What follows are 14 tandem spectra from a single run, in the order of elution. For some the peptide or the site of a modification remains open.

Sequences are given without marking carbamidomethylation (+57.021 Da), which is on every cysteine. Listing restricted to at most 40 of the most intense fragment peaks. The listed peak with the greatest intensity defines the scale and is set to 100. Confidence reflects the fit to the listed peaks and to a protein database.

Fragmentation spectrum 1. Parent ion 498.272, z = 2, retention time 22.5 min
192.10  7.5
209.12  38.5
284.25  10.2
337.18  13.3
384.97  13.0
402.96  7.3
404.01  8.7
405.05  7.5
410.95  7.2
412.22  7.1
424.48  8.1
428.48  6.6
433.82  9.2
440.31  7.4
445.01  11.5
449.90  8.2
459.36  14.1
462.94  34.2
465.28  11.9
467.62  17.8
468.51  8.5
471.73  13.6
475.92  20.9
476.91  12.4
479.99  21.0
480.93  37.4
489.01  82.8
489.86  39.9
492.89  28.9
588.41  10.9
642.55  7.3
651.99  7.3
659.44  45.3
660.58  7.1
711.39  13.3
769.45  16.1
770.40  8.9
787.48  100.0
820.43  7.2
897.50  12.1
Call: no confident match

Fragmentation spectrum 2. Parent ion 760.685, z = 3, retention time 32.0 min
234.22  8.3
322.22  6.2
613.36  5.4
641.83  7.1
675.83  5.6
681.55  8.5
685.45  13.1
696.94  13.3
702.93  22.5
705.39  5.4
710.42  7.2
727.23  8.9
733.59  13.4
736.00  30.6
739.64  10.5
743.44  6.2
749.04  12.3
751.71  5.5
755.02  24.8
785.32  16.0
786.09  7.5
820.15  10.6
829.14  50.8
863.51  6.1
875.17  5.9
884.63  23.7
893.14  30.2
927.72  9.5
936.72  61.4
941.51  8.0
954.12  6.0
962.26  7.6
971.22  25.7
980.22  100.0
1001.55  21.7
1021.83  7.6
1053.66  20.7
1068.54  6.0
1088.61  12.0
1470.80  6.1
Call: SSM[+15.9949]SSQSVTSGHSPAKNDLESK (99%)
Ions assigned: {"y2": 234.22, "b3": 322.22, "y11^2": 613.36, "y12^2": 641.83, "y13^2": 685.45, "y20-18^3": 696.94, "y20^3": 702.93, "y6": 705.39, "y14-18^2 or y14-17^2": 727.23, "y14^2": 736.00, "precursor-18^3": 755.02, "y15^2": 785.32, "y16-18^2": 820.15, "y16^2": 829.14, "y17^2": 893.14, "y18-18^2": 927.72, "y18^2": 936.72, "y19-18^2": 971.22, "y19^2": 980.22, "y9": 1001.55, "y20^2": 1053.66, "y10": 1088.61, "y14": 1470.80}

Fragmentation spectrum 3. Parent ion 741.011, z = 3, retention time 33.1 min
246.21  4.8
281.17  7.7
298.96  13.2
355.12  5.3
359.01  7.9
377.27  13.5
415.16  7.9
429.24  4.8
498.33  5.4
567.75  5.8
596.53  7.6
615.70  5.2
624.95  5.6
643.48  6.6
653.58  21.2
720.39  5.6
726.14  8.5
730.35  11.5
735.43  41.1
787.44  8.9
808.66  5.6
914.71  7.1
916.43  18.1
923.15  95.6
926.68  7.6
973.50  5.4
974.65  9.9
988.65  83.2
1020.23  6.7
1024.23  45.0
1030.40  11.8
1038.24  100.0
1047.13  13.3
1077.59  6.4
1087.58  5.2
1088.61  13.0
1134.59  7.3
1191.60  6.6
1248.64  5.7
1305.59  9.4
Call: unknown

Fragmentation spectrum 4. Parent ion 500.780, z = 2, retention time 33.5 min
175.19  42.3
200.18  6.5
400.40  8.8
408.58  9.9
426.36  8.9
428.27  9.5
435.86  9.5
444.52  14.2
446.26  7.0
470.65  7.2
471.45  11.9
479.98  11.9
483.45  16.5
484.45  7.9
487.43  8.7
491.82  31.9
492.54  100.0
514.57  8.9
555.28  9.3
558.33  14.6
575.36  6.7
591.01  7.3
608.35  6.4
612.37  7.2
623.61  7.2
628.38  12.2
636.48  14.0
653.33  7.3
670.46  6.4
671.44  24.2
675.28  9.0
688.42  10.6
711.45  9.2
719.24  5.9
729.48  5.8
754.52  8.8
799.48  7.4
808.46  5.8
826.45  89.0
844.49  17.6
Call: RDAVVAVDR (75%)
Ions assigned: {"y1": 175.19, "precursor-18^2": 491.82, "b6": 612.37, "b7": 711.45, "y7": 729.48, "b8-18": 808.46, "b8": 826.45, "y8": 844.49}

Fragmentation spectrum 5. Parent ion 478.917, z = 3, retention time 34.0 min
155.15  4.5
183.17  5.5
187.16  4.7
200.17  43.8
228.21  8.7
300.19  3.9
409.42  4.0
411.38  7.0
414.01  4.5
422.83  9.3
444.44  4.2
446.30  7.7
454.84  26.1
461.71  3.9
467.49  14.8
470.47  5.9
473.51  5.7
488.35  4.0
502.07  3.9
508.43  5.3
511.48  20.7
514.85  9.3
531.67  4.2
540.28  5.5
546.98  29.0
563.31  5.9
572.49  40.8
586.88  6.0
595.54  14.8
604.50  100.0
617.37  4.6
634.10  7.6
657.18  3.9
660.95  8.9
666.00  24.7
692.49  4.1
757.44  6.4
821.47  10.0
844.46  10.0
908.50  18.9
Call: NIDALSGM[+15.9949]EGRKK (99%)
Ions assigned: {"a2": 200.17, "b2": 228.21, "y7^2": 411.38, "y8^2": 454.84, "y4": 488.35, "y9^2": 511.48, "y10^2": 546.98, "y11-18^2": 595.54, "y11^2": 604.50, "y5": 617.37, "y12^2": 660.95, "y7": 821.47, "y8": 908.50}

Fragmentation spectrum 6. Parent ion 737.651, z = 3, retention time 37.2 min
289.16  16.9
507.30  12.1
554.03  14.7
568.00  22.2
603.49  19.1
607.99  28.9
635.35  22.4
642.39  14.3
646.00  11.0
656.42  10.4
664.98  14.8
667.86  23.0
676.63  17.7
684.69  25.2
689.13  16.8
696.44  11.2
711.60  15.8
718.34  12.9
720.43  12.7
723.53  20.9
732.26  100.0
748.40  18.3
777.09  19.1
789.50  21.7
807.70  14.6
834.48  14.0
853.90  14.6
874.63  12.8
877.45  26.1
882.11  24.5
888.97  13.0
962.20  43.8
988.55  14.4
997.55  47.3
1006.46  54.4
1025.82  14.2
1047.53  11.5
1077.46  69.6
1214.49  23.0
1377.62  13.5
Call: unidentified

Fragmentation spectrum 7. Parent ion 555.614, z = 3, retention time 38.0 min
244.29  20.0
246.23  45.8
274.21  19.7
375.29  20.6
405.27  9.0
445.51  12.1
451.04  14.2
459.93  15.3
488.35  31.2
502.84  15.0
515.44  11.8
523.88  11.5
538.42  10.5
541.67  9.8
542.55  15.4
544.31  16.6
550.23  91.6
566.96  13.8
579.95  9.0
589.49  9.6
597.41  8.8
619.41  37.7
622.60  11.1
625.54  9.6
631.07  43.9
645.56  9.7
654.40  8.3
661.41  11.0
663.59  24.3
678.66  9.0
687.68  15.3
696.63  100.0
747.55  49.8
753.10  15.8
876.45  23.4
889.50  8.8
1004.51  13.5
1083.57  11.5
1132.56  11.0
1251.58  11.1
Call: CLMKQKEQMIAER (99%)
Ions assigned: {"a2": 246.23, "b2": 274.21, "y3": 375.29, "b3": 405.27, "b7-18^2": 451.04, "b7^2": 459.93, "y4": 488.35, "y8^2": 502.84, "b8^2": 523.88, "y9^2": 566.96, "b9^2": 589.49, "y5": 619.41, "y10^2": 631.07, "b5": 661.41, "y11^2": 696.63, "y6": 747.55, "y12^2": 753.10, "y7": 876.45, "y8": 1004.51, "y9": 1132.56}

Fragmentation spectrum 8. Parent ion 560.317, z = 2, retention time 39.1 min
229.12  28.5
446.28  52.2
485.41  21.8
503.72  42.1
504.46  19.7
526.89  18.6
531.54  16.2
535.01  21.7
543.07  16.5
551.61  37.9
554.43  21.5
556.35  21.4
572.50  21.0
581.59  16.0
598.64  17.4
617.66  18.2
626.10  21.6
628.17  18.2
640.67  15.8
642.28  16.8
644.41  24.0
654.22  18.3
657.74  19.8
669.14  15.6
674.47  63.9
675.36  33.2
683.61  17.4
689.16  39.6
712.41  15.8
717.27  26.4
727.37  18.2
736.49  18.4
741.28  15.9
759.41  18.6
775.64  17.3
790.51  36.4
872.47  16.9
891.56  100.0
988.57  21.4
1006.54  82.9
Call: IDTDLSKISK (80%)
Ions assigned: {"b2": 229.12, "y8^2": 446.28, "y9^2": 503.72, "precursor-18^2": 551.61, "y7": 790.51, "y8": 891.56, "y9-18": 988.57, "y9": 1006.54}

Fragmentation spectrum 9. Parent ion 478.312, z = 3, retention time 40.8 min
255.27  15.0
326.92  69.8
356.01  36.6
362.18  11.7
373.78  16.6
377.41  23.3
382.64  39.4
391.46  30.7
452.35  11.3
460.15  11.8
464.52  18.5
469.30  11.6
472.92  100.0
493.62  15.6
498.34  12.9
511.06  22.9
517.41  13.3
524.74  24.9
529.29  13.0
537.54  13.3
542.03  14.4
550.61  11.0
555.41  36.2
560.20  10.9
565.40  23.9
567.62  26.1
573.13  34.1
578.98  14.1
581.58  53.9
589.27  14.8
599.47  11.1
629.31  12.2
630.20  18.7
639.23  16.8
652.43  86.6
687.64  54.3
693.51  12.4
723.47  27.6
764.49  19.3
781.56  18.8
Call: unknown

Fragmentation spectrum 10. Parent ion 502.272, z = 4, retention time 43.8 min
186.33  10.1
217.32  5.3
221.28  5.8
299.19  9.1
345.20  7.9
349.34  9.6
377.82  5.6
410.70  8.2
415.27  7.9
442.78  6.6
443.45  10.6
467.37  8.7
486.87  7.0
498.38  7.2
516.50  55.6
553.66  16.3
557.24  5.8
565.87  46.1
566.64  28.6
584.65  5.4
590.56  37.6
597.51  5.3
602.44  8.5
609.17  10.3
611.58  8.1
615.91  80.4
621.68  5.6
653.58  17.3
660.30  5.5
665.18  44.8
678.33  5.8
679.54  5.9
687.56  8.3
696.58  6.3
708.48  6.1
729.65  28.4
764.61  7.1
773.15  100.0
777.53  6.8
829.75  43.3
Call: unassigned

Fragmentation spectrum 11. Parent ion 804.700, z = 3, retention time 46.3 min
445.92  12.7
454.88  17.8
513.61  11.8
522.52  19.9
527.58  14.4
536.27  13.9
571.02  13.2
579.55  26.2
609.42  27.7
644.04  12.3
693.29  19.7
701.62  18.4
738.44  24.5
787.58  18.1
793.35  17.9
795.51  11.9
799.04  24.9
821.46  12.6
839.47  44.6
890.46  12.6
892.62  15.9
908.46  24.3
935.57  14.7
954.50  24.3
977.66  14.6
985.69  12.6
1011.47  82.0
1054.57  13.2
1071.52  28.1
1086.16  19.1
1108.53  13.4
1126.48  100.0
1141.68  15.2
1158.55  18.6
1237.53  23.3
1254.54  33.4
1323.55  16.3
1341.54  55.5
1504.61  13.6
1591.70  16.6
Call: KIAEHNQSYSQDGDTETFWR (99%)
Ions assigned: {"b8^2": 454.88, "b9^2": 536.27, "b10-18^2": 571.02, "y4": 609.42, "b11^2": 644.04, "b6": 693.29, "b12^2": 701.62, "y5": 738.44, "b14^2 or y13-18^2": 787.58, "precursor-18^3": 799.04, "b7": 821.46, "y6": 839.47, "b8-18": 890.46, "b8": 908.46, "y7": 954.50, "y8": 1011.47, "b9-17": 1054.57, "b9": 1071.52, "y18^2": 1086.16, "y9-18": 1108.53, "y9": 1126.48, "b10": 1158.55, "y10-17": 1237.53, "y10": 1254.54, "y11-18": 1323.55, "y11": 1341.54, "y12": 1504.61, "y13": 1591.70}

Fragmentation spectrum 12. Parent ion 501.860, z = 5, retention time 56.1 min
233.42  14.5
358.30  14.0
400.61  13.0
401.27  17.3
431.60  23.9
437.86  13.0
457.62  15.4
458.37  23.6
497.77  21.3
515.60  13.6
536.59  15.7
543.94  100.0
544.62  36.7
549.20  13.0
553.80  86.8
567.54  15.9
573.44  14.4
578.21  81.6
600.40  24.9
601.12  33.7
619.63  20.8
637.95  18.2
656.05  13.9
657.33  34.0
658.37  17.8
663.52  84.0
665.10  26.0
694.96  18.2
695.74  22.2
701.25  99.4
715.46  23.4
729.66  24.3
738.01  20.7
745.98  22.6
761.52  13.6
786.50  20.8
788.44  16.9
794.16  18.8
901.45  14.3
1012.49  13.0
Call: none found

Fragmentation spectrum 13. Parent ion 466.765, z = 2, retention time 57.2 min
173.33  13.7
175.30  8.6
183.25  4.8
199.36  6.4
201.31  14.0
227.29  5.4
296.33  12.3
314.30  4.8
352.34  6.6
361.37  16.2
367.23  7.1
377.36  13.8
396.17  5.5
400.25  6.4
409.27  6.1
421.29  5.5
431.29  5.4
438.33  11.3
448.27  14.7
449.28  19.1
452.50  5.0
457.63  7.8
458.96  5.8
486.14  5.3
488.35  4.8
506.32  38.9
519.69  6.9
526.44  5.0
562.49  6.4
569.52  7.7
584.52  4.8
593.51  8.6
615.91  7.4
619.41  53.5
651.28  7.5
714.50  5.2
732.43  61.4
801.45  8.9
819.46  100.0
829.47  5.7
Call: ISLLEMAR (98%)
Ions assigned: {"a2": 173.33, "y1": 175.30, "b2-18": 183.25, "b2": 201.31, "b3-18": 296.33, "b3": 314.30, "y3": 377.36, "b4-18": 409.27, "y4-18": 488.35, "y4": 506.32, "y5": 619.41, "y6-18": 714.50, "y6": 732.43, "y7-18": 801.45, "y7": 819.46}

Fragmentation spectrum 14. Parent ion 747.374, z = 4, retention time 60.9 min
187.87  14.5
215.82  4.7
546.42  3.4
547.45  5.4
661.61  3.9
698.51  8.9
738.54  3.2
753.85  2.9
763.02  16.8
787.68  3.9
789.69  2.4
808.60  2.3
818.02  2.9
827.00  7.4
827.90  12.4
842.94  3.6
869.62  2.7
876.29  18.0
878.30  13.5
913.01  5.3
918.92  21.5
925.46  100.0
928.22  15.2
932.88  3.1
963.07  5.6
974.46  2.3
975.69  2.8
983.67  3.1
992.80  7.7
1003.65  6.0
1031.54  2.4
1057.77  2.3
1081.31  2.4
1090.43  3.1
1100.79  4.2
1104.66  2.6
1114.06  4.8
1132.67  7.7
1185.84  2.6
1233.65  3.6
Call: TLFVRGLSEETTEETLRESFDGSVGAR (90%)
Ions assigned: {"y6": 546.42, "y7": 661.61, "b7": 787.68, "y8": 808.60, "y15-18^2": 818.02, "y15^2": 827.00, "b22-18^3 or b22-17^3": 827.90, "y23^3": 842.94, "y17-18^2 or y25-18^3": 918.92, "y17^2": 928.22, "a9": 975.69, "y18-18^2": 983.67, "y18^2": 992.80, "b9": 1003.65, "b19-18^2": 1081.31, "b19^2": 1090.43, "y20^2": 1100.79, "a10": 1104.66, "b10": 1132.67, "y22^2": 1185.84, "b11": 1233.65}

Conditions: The sample material stems from Pogona vitticeps. Proteolysis: trypsin. The instrument was Orbitrap Fusion Lumos. Fragments were measured at unit resolution, so match them within 0.5 m/z.